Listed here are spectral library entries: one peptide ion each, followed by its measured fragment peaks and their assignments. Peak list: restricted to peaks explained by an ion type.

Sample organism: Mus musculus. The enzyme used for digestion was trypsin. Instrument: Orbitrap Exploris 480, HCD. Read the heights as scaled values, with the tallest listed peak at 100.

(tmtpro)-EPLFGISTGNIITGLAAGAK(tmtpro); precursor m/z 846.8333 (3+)
120.081 34 <Imm-F>, 189.087 7 <ST internal>, 215.139 6 <IT internal>, 254.150 5 <ITG-H2O internal>,
272.161 9 <ITG internal>, 273.119 9 <TGN internal>, 285.156 7 <GNI internal>, 305.214 18 <whole tag>,
360.152 14 <STGN internal>, 386.203 5 <TGNI internal>, 406.262 7 <a1>, 434.257 73 <b1>,
451.320 59 <y1>, 522.358 29 <y2>, 531.310 7 <b2>, 579.380 97 <y3>,
616.400 11 <a3>, 644.395 57 <b3>, 650.417 54 <y4>, 721.454 45 <y5>,
763.469 10 <a4>, 791.464 56 <b4>, 834.539 7 <y6>, 848.485 100 <b5>,
891.560 16 <y7>, 933.575 13 <a6>, 961.570 76 <b6>, 992.608 18 <y8>,
1030.588 10 <b7-H2O>, 1048.601 20 <b7>, 1105.691 6 <y9>, 1206.669 6 <b9>,
1320.714 23 <b10>, 1433.798 6 <b11>
Assignment confidence: firm, 99%

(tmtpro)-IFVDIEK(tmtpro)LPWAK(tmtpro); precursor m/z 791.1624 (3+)
120.081 57 <Imm-F>, 159.092 20 <Imm-W>, 284.140 9 <PW internal>, 305.215 65 <whole tag>,
390.304 25 <a1>, 418.299 65 <b1>, 451.321 63 <y1>, 522.359 34 <y2>,
562.355 7 <EK(tmtpro) internal>, 565.369 27 <b2>, 664.438 16 <b3>, 675.438 10 <IEK(tmtpro) internal>,
708.440 16 <y3>, 727.453 38 <b7²⁺>, 779.466 50 <b4>, 783.995 22 <b8²⁺>,
805.493 100 <y4>, 892.550 16 <b5>, 918.578 14 <y5>, 1021.593 19 <b6>
Assignment confidence: firm, 99%

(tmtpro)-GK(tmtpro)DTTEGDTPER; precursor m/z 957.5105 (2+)
175.119 35 <y1>, 305.215 5 <whole tag>, 384.188 5 <y3-NH3>, 401.215 14 <y3>,
484.253 3 <y4-H2O>, 502.263 100 <y4>, 674.312 15 <y6>, 706.884 4 <b8²⁺>,
794.540 3 <b2>, 909.567 13 <b3>, 948.505 9 <prec-H2O²⁺>, 1005.451 31 <y9>,
1102.467 3 <y10-H2O>, 1240.704 4 <b6>, 1412.753 22 <b8>
Assignment confidence: firm, 99%

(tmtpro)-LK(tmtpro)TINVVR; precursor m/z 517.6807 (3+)
112.087 9 <Imm-R-NH3>, 158.093 13 <y1-NH3>, 175.119 100 <y1>, 257.161 8 <y2-NH3>,
274.188 10 <y2>, 305.214 23 <whole tag>, 390.304 6 <a1>, 418.299 21 <b1>,
425.805 10 <b2²⁺>, 470.273 9 <y4-NH3>, 476.328 21 <b3²⁺>, 487.299 8 <y4>,
532.871 21 <b4²⁺>, 589.892 56 <b5²⁺>, 600.384 7 <y5>, 639.427 15 <b6²⁺>,
701.432 12 <y6>
Assignment confidence: firm, 99%